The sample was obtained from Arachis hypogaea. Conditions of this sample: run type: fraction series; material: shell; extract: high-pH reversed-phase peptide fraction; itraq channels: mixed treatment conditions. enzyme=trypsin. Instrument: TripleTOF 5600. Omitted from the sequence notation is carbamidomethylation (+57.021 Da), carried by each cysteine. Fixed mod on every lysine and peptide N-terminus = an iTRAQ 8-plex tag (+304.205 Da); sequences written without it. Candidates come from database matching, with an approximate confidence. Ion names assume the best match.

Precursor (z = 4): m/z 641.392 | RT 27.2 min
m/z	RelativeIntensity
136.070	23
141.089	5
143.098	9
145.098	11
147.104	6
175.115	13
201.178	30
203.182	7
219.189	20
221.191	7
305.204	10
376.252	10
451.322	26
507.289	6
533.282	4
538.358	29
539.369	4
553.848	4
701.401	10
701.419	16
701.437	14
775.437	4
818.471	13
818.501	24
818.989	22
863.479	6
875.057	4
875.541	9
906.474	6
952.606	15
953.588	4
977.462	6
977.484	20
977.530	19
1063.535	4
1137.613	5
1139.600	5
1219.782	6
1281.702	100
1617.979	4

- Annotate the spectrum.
  451.322 is y(1) | 538.358 is y(2) | 553.848 is b(5)^2 | 701.419 is y(3) | 818.471 is b(10)^2 | 952.606 is b(3) | 1219.782 is b(6) | 1617.979 is b(10)-18

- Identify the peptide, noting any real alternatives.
  TNKPGITSLDILYSK [99%]